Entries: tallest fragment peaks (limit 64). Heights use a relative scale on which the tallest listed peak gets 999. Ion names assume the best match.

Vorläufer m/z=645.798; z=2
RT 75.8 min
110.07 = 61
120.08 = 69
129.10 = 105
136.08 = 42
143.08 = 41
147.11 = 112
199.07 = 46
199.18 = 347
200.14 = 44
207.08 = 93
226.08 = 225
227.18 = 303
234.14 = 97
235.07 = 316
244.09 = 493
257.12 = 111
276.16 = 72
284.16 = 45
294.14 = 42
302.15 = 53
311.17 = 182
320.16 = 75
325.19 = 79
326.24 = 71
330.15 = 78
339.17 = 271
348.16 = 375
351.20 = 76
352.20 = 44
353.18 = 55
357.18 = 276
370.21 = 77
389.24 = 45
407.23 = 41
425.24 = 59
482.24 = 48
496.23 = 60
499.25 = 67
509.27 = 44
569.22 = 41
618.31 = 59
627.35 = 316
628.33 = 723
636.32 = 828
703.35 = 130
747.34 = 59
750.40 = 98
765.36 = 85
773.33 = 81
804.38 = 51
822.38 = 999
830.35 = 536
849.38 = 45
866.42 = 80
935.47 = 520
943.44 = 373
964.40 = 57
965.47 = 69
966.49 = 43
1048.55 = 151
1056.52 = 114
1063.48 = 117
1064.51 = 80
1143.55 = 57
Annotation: y1 at 147.11 | y2 at 234.14 | y4 at 496.23 | y7 at 773.33 | y8 at 830.35 | y9 at 943.44 | y10 at 1056.52 | y11 at 1143.55 | b2 at 235.07 | b3 at 348.16 | y1-H2O at 129.10 | b3-CH4SO at 284.16 | b3-H2O at 330.15 | a2 at 207.08 | a3 at 320.16 | immonium Y at 136.08
Likeliest peptide: M[+15.9949]SLLGGGYC[+45.9877]ISK
Certainty: 0.99
Bonds covered: 8 of 11
Residues the ladder does not order: G6-Y8, C9-I10

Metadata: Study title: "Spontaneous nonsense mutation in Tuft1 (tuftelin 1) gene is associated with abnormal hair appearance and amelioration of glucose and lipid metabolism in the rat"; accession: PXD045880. Organism of origin: Rattus norvegicus. The sample: strain: BXH6 recombinant inbred; material: liver; genotype: wild type. Proteins were proteolysed with trypsin. MS instrument: Orbitrap Exploris 480 | fragmentation: HCD.